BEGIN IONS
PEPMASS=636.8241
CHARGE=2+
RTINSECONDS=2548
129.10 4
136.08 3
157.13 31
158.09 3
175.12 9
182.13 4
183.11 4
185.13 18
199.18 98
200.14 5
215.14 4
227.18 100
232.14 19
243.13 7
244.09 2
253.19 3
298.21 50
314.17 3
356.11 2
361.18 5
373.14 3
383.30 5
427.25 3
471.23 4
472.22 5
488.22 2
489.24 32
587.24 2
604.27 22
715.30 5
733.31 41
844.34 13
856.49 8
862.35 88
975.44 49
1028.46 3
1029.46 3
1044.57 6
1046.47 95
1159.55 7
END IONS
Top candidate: LLAIEEDQEGR
Confidence in the match: 0.99
Modifications: none
Elemental formula: C53H89N15O21
Mass error: -1.6 ppm
Intensity explained: 94%
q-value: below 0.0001
Source protein: SD10041p (IKKepsilon, Q86PE7)
Organism: Drosophila melanogaster
Annotated peaks: 157.13: int. LA-CO | 158.09: y1-NH3 | 175.12: y1 | 185.13: int. LA | 199.18: a2 | 215.14: int. IE-CO | 227.18: b2 | 232.14: y2 | 243.13: int. IE | 244.09: int. DQ | 298.21: b3 | 314.17: int. AIE | 361.18: y3 | 373.14: int. EDQ | 427.25: int. LAIE | 471.23: y4-H2O | 472.22: y4-NH3 | 488.22: y8^2+ | 489.24: y4 | 587.24: y5-NH3 | 604.27: y5 | 715.30: y6-H2O | 733.31: y6 | 844.34: y7-H2O | 862.35: y7 | 975.44: y8 | 1028.46: y9-H2O | 1046.47: y9 | 1159.55: y10

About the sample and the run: Origin (species): Drosophila melanogaster. Proteins were proteolysed with trypsin. MS2 spectra: HCD, acquired on Q Exactive.